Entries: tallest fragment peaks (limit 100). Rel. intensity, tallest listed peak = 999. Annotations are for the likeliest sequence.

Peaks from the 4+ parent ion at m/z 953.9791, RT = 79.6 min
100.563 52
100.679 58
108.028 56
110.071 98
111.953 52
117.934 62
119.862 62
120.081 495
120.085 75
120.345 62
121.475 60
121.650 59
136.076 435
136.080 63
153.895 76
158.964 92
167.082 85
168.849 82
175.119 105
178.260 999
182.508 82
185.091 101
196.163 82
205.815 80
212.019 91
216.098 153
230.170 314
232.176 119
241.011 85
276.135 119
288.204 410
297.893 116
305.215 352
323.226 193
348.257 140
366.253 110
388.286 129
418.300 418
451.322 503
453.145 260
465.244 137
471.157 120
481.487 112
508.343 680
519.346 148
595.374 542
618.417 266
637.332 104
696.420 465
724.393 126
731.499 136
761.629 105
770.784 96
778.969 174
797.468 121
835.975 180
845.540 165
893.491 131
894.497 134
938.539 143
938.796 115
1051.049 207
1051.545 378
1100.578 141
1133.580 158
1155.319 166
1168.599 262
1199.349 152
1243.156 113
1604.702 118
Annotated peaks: 451.322 is y1 +K[TMTpro], 508.343 is y2 +G, 595.374 is y3 +S, 696.420 is y4 +T, 797.468 is y5 +T, 1168.599 is y9, 418.300 is b1 +[TMTpro]-L, 519.346 is b2 +T, 618.417 is b3 +V, 731.499 is b4 +L, 845.540 is b5 +N, 835.975 is b9²⁺, 893.491 is b10²⁺ +D, 1051.049 is b13²⁺ +EGE, 894.497 is y6-NH3, 216.098 is internal NT, 120.081 is imm(F), 136.076 is imm(Y), 305.215 is cleaved tag, 1051.545 is b13²⁺ iso1
Candidate: [TMTpro]-LTVLNM[Oxidation]MK[TMTpro]DDEGEYAFYAGENTTSGK[TMTpro] [possible]; else [TMTpro]-LTVLNMM[Oxidation]K[TMTpro]DDEGEYAFYAGENTTSGK[TMTpro] [possible]
The peaks do not settle the modification site.
From protein: Titin (Ttn, A2ASS6)
Protein's organism: Mus musculus
Precursor neutral mass: 3811.887 Da

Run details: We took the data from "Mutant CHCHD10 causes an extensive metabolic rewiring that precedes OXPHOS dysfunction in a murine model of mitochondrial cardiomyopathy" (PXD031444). The material is from Mus musculus. Sample conditions: material: heart. Proteins were digested with trypsin. Acquisition details: instrument Orbitrap Fusion Lumos, fragmentation HCD.